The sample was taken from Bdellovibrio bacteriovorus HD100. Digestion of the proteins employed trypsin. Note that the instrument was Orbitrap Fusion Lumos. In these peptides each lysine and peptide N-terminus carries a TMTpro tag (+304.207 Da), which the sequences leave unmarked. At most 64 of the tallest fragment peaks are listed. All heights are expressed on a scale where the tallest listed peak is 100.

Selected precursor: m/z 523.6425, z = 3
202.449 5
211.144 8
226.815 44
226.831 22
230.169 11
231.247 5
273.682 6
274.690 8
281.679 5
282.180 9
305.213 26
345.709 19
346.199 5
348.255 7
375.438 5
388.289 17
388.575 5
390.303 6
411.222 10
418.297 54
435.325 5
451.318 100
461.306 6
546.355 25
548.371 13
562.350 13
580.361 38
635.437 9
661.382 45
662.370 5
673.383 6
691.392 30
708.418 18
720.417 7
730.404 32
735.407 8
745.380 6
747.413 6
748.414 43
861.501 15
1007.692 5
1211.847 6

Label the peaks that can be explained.
y1+ 451.318, y2+ 580.361, y3+ 708.418, b1+ 418.297, b2+ 546.355, b3+ 661.382, b4+ 748.414, b5+ 861.501, y2-H2O+ 562.350, y2-H2O++ 281.679, y3-NH3+ 691.392, y3-H2O++ 345.709, y3-NH3++ 346.199, b4-H2O+ 730.404, a1+ 390.303, a4+ 720.417, cleaved tag 305.213

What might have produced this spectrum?
LQDSLQEK
Posterior probability: 99%

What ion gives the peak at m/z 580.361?
The peak at m/z 580.361 is y2+: the last 2 residues (EK), charge 1+.

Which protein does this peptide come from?
Adenine deaminase (ade, Q6MJY0), residues 368 to 375.

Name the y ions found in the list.
y1, y2 and y3.

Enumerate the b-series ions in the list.
b1, b2, b3, b4 and b5.